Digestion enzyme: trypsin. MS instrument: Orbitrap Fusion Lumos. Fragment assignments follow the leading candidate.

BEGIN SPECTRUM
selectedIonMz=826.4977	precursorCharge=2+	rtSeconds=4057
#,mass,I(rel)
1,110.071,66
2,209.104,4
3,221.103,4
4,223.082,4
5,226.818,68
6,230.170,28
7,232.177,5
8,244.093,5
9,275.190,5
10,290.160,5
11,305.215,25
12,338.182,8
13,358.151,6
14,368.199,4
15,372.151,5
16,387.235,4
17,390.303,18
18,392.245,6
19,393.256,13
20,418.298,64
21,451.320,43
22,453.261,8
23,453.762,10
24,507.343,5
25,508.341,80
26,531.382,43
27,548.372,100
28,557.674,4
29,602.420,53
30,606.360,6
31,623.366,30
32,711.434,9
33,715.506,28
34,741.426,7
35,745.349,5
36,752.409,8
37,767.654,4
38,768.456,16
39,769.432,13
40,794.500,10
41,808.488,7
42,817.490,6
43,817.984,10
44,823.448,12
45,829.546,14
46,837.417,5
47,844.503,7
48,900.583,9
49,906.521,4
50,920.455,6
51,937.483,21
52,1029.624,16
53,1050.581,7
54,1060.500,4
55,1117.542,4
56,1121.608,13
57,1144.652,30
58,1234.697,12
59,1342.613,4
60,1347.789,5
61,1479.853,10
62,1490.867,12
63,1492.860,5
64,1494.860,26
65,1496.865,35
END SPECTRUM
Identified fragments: 305.22 whole tag, 390.30 a1, 418.30 b1, 451.32 y1, 508.34 y2, 531.38 b2, 602.42 b3, 623.37 y3, 715.51 b4, 752.41 y4, 817.49 precursor-18^2, 817.98 precursor-17^2, 823.45 y5, 829.55 b5, 900.58 b6, 920.46 y6-17, 937.48 y6, 1029.62 b7, 1050.58 y7, 1121.61 y8, 1144.65 b8, 1234.70 y9
Proposed peptide: [TMTpro]-LIAINAEN[Deamidated]GK[TMTpro]
ID confidence: 0.99
Mods: a TMTpro tag on the N-terminus, deamidation on N8 and a TMTpro tag on K10; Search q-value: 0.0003; Observed mass: 1650.981 Da